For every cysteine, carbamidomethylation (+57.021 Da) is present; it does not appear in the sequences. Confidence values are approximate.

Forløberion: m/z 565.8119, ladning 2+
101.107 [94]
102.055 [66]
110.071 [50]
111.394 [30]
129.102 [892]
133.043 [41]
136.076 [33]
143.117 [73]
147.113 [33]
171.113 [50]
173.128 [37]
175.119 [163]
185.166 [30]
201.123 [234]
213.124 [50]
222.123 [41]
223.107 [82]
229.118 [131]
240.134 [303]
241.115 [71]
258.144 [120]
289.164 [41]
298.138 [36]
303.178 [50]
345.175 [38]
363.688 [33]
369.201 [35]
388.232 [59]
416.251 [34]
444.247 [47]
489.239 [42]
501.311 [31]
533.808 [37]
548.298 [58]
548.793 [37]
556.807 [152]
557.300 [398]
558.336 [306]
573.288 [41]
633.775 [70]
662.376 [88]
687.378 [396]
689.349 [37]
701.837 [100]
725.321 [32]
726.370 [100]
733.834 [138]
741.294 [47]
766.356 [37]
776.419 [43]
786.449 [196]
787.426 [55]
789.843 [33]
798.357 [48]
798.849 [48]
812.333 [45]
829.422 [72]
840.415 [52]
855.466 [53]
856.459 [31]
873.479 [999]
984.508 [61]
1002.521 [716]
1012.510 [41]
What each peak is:
| m/z | ion |
|---|---|
| 175.119 | y1 |
| 289.164 | y2 |
| 388.232 | y3 |
| 501.311 | y4 |
| 558.336 | y5 |
| 687.378 | y6 |
| 786.449 | y7 |
| 873.479 | y8 |
| 1002.521 | y9 |
| 258.144 | b2 |
| 345.175 | b3 |
| 444.247 | b4 |
| 573.288 | b5 |
| 855.466 | y8-H2O |
| 856.459 | y8-NH3 |
| 984.508 | y9-H2O |
| 240.134 | b2-H2O |
| 241.115 | b2-NH3 |
| 726.370 | b7-NH3 |
| 363.688 | b7-NH3++ |
| 101.107 | a1 |
| 416.251 | a4 |
| 556.807 | prec-H2O++ |
| 557.300 | prec-NH3++ |
| 143.117 | internal GL-CO |
| 171.113 | internal GL |
| 201.123 | internal VE-CO |
| 229.118 | internal VE |
| 102.055 | immonium E |
Putative peptide: KESVEGLVNR (confidence 99%)
Modifications: none | Formula: C47H83N15O17 | Explained intensity: 66% | Backbone bonds with an ion: 9 of 9 | Observed mass: 1129.609 Da | Order taken from the database: none

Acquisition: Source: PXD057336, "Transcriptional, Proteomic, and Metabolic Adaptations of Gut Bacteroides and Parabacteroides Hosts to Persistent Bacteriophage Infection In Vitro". The peptides result from digestion with trypsin. The peptide ions were fragmented by HCD; the mass spectrometer was Orbitrap Exploris 480.